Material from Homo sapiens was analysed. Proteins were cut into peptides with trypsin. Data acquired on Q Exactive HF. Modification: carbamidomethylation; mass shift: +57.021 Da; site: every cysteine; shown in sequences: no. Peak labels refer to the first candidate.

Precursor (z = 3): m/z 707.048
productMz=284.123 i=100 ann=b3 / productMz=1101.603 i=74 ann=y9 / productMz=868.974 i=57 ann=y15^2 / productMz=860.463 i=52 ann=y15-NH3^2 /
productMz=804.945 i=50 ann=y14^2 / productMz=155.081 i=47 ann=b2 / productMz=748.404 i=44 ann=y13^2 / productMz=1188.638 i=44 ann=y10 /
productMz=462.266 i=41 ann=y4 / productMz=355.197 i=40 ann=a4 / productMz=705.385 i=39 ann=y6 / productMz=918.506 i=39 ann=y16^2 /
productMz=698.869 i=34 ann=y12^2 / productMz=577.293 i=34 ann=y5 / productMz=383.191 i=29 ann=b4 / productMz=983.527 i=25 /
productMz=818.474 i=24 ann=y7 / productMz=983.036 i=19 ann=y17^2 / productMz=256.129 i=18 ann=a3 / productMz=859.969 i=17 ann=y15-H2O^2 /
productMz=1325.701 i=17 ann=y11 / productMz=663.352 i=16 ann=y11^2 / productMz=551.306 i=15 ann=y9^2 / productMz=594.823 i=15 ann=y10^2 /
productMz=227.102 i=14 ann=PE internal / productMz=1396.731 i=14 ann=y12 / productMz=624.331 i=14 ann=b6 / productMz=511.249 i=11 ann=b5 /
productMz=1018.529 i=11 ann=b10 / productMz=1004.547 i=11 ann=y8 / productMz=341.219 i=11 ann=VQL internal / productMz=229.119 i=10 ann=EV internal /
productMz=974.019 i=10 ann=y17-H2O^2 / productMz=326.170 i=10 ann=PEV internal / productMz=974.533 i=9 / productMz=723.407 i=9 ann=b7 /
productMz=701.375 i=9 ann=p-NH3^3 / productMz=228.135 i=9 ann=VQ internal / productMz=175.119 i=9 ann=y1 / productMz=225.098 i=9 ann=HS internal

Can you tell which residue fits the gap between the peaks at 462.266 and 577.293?
The gap is 115.027, which matches aspartate (D), residue mass 115.027.

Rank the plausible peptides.
GPEVQLVAHSPWLKDSLSR, firm, 99%